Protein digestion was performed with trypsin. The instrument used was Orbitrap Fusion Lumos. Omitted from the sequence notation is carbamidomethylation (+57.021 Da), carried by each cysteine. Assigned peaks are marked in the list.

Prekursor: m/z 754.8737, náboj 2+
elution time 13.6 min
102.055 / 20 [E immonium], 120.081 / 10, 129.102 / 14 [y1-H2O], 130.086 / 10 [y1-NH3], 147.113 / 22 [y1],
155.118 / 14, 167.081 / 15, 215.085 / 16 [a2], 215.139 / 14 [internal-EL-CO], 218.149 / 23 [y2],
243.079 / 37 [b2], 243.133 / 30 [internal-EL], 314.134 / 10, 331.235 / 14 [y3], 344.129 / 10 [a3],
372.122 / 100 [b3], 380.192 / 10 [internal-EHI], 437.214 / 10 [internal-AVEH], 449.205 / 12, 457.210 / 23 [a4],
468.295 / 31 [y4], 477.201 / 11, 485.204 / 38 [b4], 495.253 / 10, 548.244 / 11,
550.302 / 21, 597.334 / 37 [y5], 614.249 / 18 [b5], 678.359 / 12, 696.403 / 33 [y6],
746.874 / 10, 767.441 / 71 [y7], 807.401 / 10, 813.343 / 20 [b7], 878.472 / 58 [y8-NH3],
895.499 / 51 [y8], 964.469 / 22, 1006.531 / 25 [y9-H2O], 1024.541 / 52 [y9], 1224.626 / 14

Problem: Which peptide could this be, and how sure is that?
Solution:
- [Gln->pyro-Glu]-QMELEQAVEHIAK (prob. 0.99)

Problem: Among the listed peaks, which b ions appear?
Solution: b2, b3, b4, b5 and b7.

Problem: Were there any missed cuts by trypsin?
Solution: Missed cleavages: none.

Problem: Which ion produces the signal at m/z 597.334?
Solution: Assignment for m/z 597.334: y5, i.e. the last 5 residues (EHIAK), charge 1+.